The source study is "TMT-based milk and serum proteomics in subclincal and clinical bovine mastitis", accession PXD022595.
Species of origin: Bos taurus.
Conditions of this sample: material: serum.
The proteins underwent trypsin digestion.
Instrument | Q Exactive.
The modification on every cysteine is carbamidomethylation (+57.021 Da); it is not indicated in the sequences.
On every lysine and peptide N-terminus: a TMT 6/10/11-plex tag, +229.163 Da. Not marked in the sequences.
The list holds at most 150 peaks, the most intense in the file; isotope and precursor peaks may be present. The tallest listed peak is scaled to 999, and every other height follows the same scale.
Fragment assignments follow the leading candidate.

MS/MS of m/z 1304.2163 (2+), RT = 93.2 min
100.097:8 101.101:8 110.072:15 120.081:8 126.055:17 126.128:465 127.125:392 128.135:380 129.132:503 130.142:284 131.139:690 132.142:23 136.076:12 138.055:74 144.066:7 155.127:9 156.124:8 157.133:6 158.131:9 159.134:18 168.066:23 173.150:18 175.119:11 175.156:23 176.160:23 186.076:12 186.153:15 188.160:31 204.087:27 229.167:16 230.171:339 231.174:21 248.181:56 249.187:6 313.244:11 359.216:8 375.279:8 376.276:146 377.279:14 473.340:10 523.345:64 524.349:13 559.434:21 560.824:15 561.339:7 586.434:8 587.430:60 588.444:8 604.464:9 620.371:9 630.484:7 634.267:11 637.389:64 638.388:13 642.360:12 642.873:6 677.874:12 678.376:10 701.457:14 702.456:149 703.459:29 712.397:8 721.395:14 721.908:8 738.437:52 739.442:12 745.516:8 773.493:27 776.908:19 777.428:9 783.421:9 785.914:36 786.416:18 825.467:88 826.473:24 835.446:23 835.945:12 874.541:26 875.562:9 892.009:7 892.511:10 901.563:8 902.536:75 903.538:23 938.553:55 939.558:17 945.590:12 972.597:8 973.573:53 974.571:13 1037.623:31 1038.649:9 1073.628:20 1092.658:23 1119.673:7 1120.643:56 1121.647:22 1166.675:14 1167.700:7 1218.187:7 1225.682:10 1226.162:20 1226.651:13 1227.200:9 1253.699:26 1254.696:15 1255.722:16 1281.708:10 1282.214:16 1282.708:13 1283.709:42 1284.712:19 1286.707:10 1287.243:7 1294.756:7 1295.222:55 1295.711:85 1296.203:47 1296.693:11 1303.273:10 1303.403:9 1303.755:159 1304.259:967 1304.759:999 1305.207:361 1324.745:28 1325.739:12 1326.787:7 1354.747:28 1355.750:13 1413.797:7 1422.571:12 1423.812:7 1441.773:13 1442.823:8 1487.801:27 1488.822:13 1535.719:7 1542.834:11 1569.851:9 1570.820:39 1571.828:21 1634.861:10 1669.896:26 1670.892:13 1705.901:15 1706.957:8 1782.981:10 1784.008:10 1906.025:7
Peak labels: 120.08: imm F, 126.13: tag reporter, 127.13: tag reporter, 128.14: tag reporter, 129.13: tag reporter, 130.14: tag reporter, 131.14: tag reporter, 132.14: tag reporter 13C, 136.08: imm Y, 230.17: cleaved tag, 231.17: cleaved tag 13C, 376.28: y1, 377.28: y1 13C, 523.35: y2, 524.35: y2 13C, 559.43: a1, 587.43: b1, 637.39: y3, 638.39: y3 13C, 677.87: b8++, 678.38: b8++ 13C, 702.46: b2, 703.46: b2 13C, 721.40: b9++, 738.44: y4, 739.44: y4 13C, 773.49: b3, 776.91: b10-H2O++, 785.91: b10++, 786.42: b10++ 13C, 825.47: y5, 826.47: y5 13C, 835.45: b11++, 835.95: b11++ 13C, 874.54: a4, 902.54: b4, 903.54: b4 13C, 938.55: y6, 939.56: y6 13C, 973.57: b5, 974.57: b5 13C, 1037.62: y7, 1120.64: b6, 1121.65: b6 13C, 1166.68: y8, 1253.70: y9, 1254.70: y9 13C, 1283.71: b7, 1284.71: b7 13C, 1295.22: precursor-H2O++, 1324.75: y10, 1325.74: y10 13C, 1354.75: b8, 1355.75: b8 13C, 1441.77: b9, 1487.80: y11, 1542.83: a10, 1570.82: b10, 1571.83: b10 13C, 1634.86: y12, 1669.90: b11, 1670.89: b11 13C, 1705.90: y13, 1782.98: b12
Shortlist:
* KDAEAFYASEVLSTNFK [high, 99%]
PTMs: only the fixed ones
Chemical formula: C111[13C]12H190N23[15N]3O35
Mass error: -0.8 ppm
Explained intensity: 57%
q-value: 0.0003
Order not shown by the fragments: none